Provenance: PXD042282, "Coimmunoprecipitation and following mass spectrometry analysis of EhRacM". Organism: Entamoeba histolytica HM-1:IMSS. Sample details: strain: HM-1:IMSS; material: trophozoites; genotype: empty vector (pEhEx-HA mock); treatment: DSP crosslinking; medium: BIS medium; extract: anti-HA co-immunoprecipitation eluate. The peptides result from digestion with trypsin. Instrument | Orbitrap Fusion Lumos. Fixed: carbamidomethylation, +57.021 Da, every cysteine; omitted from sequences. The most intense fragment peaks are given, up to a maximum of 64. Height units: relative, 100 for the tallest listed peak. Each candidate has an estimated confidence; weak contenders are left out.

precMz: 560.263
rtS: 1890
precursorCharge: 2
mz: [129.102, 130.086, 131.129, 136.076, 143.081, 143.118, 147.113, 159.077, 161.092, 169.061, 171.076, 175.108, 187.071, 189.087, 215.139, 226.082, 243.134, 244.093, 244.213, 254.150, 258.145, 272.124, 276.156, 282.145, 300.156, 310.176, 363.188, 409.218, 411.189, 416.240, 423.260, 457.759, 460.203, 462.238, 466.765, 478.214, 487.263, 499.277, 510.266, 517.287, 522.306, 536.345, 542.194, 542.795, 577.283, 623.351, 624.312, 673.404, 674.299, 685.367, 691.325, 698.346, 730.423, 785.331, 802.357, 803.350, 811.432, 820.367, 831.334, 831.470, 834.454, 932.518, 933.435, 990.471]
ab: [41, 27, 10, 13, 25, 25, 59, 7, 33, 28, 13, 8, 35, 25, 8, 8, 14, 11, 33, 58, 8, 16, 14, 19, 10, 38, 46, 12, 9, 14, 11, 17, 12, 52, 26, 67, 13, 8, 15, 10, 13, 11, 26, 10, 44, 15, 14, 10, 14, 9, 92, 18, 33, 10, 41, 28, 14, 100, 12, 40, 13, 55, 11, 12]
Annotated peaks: y_1-H2O at 129.102; y_1-NH3 at 130.086; y_1 at 147.113; a_2 at 159.077; b_2-H2O at 169.061; b_2 at 187.071; internal IE-CO at 215.139; internal EN-H2O at 226.082; internal IE at 243.134; internal EN at 244.093; y_2-H2O at 258.145; y_2 at 276.156; b_3-H2O at 282.145; b_3 at 300.156; y_3 at 363.188; b_4-H2O at 411.189; y_4-H2O at 460.203; y_4 at 478.214; y_5 at 577.283; y_6-NH3 at 674.299; y_6 at 691.325; y_7-H2O at 802.357; y_7 at 820.367; y_9 at 990.471
Suggested sequence: EGIENVDSEK (prob. 0.99)
Mods: none | Monoisotopic mass: 1118.5091 Da | Matched intensity: 47% | Bonds covered: 9 of 9 | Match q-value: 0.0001 | Protein: Uncharacterized protein (EHI_083620, C4M946) | Species: Entamoeba histolytica | Observed mass: 1118.511 Da | Order not fixed by the main ion series: none
Further peaks fit a co-eluting peptide: STTTGHLIYK (2+, m/z 560.80): b_2 at 189.087; y_2 at 310.176; y_3 at 423.260; y_4 at 536.345; y_5 at 673.404; b_7 at 698.346; y_6 at 730.423; b_8 at 811.432; y_7 at 831.470; y_8 at 932.518